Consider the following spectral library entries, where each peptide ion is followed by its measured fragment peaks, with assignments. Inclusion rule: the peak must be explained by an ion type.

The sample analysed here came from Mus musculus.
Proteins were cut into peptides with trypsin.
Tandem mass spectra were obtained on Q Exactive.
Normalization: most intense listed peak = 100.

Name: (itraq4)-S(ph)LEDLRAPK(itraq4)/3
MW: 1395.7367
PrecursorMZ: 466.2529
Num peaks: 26
102.055 3 immonium E
112.087 3 immonium R-NH3
145.109 5 intact tag
194.637 3 y_2++
245.077 1 ED internal
270.192 5 LR internal
284.113 4 a_1
291.215 15 y_1
299.693 3 y_4-NH3++
308.206 4 y_4++
312.107 3 b_1
327.214 6 b_2-H3PO4
356.235 1 y_5-NH3++
364.749 100 y_5++
388.267 24 y_2
422.262 2 y_6++
433.593 1 precursor-H3PO4+++
441.295 1 y_3-H2O
456.257 5 b_3-H3PO4
459.304 11 y_3
486.782 2 y_7++
543.325 4 y_8++
554.233 3 b_3
571.284 14 b_4-H3PO4
598.377 4 y_4-NH3
669.260 3 b_4
Confidence: 99%

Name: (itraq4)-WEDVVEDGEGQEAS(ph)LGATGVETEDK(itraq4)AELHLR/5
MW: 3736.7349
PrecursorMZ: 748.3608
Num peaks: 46
101.071 8 immonium Q
102.055 37 immonium E
110.072 13 immonium H
129.066 6 GA internal
145.109 9 intact tag
159.077 7 TG internal
169.061 9 GE-H2O internal
175.119 23 y_1
186.087 18 GQ internal
187.072 19 GE internal
227.066 13 ED-H2O internal
230.114 6 GAT internal
244.093 6 GEG internal
245.077 8 ED internal
284.088 7 EDG-H2O internal
302.099 10 EDG internal
315.130 6 EGQ internal
331.188 10 b_1
344.145 6 EDV internal
425.262 11 y_3
460.229 9 b_2
505.816 33 y_7++
538.347 18 y_4
575.259 100 b_3
646.331 9 a_4
667.388 6 y_5
674.327 95 b_4
678.373 21 y_10++
733.892 11 y_11-H2O++
738.423 6 y_6
742.896 20 y_11++
743.397 21 y_11++ iso1
773.396 33 b_5
792.429 7 y_12++
820.941 34 y_13++
871.464 29 y_14++
902.440 11 b_6
906.984 11 y_15++
926.485 7 y_16-H2O++
926.989 11 y_16-NH3++
935.494 31 y_16++
1010.625 11 y_7
1017.463 7 b_7
1026.539 7 y_18-H3PO4++
1062.067 8 y_19-H3PO4++
1125.643 7 y_8
Confidence: 90%